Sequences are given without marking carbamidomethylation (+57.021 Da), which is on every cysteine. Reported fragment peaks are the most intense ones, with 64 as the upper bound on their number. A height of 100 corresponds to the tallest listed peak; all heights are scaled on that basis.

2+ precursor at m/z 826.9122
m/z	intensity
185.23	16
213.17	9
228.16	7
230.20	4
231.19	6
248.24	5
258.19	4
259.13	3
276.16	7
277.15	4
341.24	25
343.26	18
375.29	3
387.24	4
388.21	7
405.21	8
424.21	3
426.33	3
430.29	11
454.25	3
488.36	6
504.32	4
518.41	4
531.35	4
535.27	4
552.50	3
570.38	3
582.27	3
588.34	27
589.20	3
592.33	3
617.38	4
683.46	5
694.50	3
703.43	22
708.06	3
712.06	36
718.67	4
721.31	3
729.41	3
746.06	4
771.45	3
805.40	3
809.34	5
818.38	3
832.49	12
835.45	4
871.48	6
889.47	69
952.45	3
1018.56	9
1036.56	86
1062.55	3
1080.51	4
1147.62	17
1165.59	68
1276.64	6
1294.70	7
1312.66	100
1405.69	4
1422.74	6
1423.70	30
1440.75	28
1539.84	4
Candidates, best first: {"IVQFEFGEDGTSPVK": "99%"}
Mods: none
Precursor error: +0.3 ppm
Matched intensity: 81%
Backbone bonds with an ion: 12 of 14
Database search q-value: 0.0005
Residues whose order the peaks leave open: P13-K15
Peak assignments: a2 = 185.23; b2 = 213.17; y2-H2O = 228.16; b3 = 341.24; y3 = 343.26; y4 = 430.29; b4 = 488.36; y5 = 531.35; y6-H2O = 570.38; y6 = 588.34; y6 M+1 = 589.20; b5 = 617.38; y7 = 703.43; y13-H2O(2+) = 712.06; y8 = 832.49; y9-H2O = 871.48; y9 = 889.47; y10-H2O = 1018.56; y10 = 1036.56; y11-H2O = 1147.62; y11 = 1165.59; y12-H2O = 1294.70; y12 = 1312.66; y13-H2O = 1422.74; y13-NH3 = 1423.70; y13 = 1440.75; y14 = 1539.84

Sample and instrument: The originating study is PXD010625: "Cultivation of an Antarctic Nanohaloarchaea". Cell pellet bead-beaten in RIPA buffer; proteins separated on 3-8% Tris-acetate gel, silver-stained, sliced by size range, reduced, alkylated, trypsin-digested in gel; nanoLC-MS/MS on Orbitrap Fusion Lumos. Sample conditions: run type: fraction series; organism: Candidatus Nanohaloarchaeum antarcticus with Halorubrum lacusprofundi (enrichment co-culture); material: cells (whole cell protein extract); extract: SDS-PAGE gel slice, in-gel trypsin digest; fraction: gel slice 175-315 kDa. Enzymatic digestion was performed using trypsin. Instrument of acquisition: Orbitrap Fusion Lumos. Fragment masses are of low resolution, good to about 0.5 m/z.